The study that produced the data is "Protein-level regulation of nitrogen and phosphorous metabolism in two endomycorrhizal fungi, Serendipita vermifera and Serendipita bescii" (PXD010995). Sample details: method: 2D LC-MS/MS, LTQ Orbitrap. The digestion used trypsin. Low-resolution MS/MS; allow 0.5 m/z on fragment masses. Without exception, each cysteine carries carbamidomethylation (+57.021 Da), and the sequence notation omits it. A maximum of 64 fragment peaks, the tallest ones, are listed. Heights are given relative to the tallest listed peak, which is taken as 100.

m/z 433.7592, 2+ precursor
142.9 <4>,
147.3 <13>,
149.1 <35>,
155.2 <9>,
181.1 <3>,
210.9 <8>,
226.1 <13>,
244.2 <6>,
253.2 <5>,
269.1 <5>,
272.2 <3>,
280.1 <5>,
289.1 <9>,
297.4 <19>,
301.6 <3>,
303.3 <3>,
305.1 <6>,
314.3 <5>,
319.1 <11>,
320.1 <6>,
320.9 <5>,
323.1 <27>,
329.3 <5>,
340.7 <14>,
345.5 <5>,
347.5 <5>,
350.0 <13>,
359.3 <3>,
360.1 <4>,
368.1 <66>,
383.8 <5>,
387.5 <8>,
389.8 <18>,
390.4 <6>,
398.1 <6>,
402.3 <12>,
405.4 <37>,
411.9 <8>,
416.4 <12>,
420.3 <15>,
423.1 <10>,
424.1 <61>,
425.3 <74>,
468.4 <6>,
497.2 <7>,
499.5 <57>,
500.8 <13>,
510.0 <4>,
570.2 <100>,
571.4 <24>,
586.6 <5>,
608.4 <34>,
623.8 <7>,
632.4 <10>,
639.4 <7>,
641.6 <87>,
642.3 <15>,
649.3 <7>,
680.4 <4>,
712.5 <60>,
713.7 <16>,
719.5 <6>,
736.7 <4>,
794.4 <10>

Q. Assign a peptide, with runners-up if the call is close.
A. GPAAAPAIAK
How sure: 99%

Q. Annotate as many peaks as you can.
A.
mz,ion
570.2,y6
641.6,y7
368.1,b5
712.5,y8
499.5,y5
405.4,y9 2+
297.4,b4
713.7,y8 iso1
226.1,b3
147.3,y1
402.3,y4
155.2,b2
314.3,y3-NH3

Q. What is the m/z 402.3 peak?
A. Assignment for m/z 402.3: y4, i.e. the last 4 residues (AIAK), charge 1+.